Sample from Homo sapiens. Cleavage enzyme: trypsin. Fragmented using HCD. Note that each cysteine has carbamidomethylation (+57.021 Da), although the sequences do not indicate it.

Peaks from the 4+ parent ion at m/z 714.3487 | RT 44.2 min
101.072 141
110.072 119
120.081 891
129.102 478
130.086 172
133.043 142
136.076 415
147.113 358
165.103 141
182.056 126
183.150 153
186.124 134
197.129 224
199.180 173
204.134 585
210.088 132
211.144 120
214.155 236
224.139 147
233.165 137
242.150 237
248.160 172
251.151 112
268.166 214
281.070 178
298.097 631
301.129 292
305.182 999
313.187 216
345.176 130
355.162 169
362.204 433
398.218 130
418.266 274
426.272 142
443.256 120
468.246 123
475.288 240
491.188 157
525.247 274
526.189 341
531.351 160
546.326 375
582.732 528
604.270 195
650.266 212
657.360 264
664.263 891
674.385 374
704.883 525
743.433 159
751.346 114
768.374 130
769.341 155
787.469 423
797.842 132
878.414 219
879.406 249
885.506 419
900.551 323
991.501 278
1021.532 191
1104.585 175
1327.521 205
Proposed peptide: CHPDQEHM(+15.99)IYPLGCTVLIQAINTK (prob. 99%)
PTMs: oxidation on M8
Molecular formula: C123H196N34O38S3
Error: +1.6 ppm
Matched intensity: 45%
Protein's organism: Homo sapiens
Precursor neutral mass: 2853.366 Da
Order taken from the database: C1-H2, P3-M8, P11-G13, C14-V16
Marked peaks:
b10^2+: 664.26
b2: 298.10
b9^2+: 582.73
y1-18: 129.10
y3: 362.20
y7: 787.47
Y immonium: 136.08
y5: 546.33
y6: 674.39
y1: 147.11
b8^2+: 526.19
y8: 900.55
y6-17: 657.36
y4: 475.29
internal IQA: 313.19
internal PLG: 268.17
b10: 1327.52
y2: 248.16
y1-17: 130.09
a1: 133.04
internal LIQA: 426.27
Q immonium: 101.07
b13^2+: 797.84
y3-17: 345.18
H immonium: 110.07